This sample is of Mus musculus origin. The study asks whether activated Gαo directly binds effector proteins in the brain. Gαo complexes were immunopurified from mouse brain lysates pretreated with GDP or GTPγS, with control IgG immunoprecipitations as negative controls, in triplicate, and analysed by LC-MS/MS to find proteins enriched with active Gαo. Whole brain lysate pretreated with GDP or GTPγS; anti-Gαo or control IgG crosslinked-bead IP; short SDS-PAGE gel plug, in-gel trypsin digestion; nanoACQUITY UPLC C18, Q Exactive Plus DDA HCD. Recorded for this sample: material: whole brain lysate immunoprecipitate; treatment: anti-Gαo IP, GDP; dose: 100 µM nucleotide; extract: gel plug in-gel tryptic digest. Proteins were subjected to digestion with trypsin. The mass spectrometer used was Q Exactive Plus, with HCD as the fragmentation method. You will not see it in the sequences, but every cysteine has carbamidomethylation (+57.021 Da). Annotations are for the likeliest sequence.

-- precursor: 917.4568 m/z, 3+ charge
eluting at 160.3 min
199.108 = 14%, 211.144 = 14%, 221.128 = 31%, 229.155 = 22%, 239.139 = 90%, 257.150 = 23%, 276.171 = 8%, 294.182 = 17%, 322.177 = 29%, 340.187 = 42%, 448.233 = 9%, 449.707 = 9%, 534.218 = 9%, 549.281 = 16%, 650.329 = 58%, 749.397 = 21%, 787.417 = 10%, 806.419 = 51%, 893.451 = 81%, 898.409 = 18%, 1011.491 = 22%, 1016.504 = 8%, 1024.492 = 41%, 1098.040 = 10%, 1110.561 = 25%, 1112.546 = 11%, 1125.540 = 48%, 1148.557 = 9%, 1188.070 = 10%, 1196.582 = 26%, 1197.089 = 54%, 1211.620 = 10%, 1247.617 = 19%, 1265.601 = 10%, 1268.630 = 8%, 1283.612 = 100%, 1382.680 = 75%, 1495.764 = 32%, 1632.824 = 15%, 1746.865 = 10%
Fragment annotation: 448.23 = y3 | 549.28 = y4 | 650.33 = y5 | 749.40 = y6 | 806.42 = y7 | 893.45 = y8 | 1024.49 = y9 | 1125.54 = y10 | 1196.58 = y11 | 1283.61 = y12 | 1382.68 = y13 | 1495.76 = y14 | 1632.82 = y15 | 1746.87 = y16 | 1016.50 = y19++ | 1098.04 = y20++ | 1148.56 = y21++ | 1197.09 = y22++ | 1247.62 = y23++ | 257.15 = b2 | 1265.60 = y12-H2O | 1188.07 = y22-H2O++ | 239.14 = b2-H2O | 340.19 = b3-H2O | 229.16 = a2 | 199.11 = int(TP) | 534.22 = int(PTYGD)
Peptide call: [Acetyl]-LTTPTYGDLNHLVSATMSGVTTCLR
P(correct): 85%
Other candidates: something else, 15%
Mods: acetylation on the N-terminus; Error: +2.6 ppm; Order not fixed by the main ion series: L1-T2, G7-L9, C23-R25